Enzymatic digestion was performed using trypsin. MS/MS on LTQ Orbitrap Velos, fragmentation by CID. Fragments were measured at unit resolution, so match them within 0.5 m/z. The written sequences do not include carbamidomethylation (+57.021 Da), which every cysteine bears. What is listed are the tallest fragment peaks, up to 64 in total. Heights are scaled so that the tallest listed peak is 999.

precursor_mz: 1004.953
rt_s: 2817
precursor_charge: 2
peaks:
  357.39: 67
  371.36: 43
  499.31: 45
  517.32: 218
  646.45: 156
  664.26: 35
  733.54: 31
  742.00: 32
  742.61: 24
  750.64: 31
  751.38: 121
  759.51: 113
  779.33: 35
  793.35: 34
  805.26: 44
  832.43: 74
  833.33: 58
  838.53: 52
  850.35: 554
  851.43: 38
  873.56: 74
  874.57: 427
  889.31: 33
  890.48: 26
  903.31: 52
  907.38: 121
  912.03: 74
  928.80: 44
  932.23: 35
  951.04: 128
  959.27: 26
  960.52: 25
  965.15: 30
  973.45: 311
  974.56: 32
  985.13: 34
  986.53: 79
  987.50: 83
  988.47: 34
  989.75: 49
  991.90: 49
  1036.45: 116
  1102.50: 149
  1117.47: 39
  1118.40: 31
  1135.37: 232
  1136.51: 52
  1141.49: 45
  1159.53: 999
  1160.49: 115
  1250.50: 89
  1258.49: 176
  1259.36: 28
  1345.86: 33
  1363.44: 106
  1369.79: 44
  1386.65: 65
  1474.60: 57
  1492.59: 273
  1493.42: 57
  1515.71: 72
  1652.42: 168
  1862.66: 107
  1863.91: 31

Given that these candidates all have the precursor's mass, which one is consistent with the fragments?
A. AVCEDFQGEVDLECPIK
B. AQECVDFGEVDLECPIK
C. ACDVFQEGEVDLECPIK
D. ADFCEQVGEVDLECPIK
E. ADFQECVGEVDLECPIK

D

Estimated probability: 99%
Fragment ions: y3 at 357.39, y4 at 517.32, y5 at 646.45, y6 at 759.51, y7 at 874.57, y8 at 973.45, y9 at 1102.50, y10 at 1159.53, y11 at 1258.49, y12 at 1386.65, y13 at 1515.71, y14(2+) at 838.53, y15(2+) at 912.03, b6 at 751.38, b7 at 850.35, b8 at 907.38, b9 at 1036.45, b10 at 1135.37, b11 at 1250.50, b12 at 1363.44, b13 at 1492.59, b14 at 1652.42, b16 at 1862.66, y4-H2O at 499.31, y10-H2O at 1141.49, y12-NH3 at 1369.79, b7-H2O at 832.43, b8-H2O at 889.31, b10-H2O at 1117.47, b13-H2O at 1474.60, b7 13C at 851.43, y8 13C at 974.56, b10 13C at 1136.51, y10 13C at 1160.49, y11 13C at 1259.36, b13 13C at 1493.42